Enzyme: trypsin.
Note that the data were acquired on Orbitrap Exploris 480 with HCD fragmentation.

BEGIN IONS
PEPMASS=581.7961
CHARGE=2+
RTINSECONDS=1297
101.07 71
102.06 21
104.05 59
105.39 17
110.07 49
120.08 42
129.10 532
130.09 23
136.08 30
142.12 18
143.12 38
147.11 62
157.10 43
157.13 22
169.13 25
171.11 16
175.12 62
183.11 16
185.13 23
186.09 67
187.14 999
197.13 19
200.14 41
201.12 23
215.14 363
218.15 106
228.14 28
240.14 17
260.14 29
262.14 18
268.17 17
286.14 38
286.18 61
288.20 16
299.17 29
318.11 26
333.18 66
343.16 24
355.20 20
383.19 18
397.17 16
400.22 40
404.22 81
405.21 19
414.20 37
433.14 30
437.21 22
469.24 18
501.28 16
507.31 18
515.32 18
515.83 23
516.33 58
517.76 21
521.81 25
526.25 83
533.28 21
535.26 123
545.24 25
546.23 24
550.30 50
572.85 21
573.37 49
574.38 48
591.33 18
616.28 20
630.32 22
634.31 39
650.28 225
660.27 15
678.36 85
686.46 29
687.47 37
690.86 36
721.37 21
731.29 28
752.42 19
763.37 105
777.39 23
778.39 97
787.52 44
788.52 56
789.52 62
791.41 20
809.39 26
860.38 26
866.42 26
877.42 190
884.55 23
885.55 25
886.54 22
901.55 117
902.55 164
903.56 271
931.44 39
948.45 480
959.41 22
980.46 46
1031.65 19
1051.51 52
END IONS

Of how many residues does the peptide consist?
The peptide is 11 residues long.

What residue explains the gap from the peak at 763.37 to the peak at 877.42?
Gap: 114.05 | Match: asparagine (N) | Residue mass: 114.04

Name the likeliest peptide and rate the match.
TLANIDMADAK, confident

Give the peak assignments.
y1+ 147.11, y2+ 218.15, y3+ 333.18, y4+ 404.22, y5+ 535.26, y6+ 650.28, y7+ 763.37, y8+ 877.42, y9+ 948.45, b2+ 215.14, b3+ 286.18, b4+ 400.22, y1-H2O+ 129.10, y1-NH3+ 130.09, y2-H2O+ 200.14, y2-NH3+ 201.12, y8-NH3+ 860.38, b2-H2O+ 197.13, b3-H2O+ 268.17, b4-NH3+ 383.19, a2+ 187.14, int LA-CO 157.13, int LA 185.13, int AN 186.09, int NI 228.14, int LAN 299.17, int DMA 318.11, int NID 343.16, int ANID 414.20, int DMAD 433.14, M immonium 104.05

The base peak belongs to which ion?
Assignment for m/z 187.14: a2+, i.e. the first 2 residues (TL), charge 1+, minus CO.

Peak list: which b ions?
b2, b3 and b4.

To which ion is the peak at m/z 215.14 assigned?
The peak at m/z 215.14 is b2+: the first 2 residues (TL), charge 1+.